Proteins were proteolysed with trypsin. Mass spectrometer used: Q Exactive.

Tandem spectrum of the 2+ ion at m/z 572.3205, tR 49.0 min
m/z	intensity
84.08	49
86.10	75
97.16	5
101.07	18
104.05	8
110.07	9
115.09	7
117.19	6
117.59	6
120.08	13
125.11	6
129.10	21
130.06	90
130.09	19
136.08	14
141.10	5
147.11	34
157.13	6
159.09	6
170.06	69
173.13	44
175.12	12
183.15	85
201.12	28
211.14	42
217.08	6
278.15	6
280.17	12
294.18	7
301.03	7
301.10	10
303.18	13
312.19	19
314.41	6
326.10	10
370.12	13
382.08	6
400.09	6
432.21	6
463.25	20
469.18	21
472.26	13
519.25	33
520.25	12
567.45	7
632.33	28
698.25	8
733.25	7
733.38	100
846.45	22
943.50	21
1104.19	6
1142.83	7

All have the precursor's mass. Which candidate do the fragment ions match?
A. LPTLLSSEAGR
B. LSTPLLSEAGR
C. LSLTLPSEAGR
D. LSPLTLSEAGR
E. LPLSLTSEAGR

D - LSPLTLSEAGR. Number of matched b and y ions: 6 for A, 8 for B, 7 for C, 10 for D and 6 for E.

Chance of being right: 99%
Identified fragments: 86.10 [Imm-L/I], 173.13 [a(2)], 175.12 [y(1)], 201.12 [b(2)], 280.17 [b(3)-H2O], 294.18 [internal-PLT-H2O], 303.18 [y(3)], 312.19 [internal-PLT], 432.21 [y(4)], 463.25 [y(9)-H2O^2], 472.26 [y(9)^2], 519.25 [y(5)], 632.33 [y(6)], 733.38 [y(7)], 846.45 [y(8)], 943.50 [y(9)]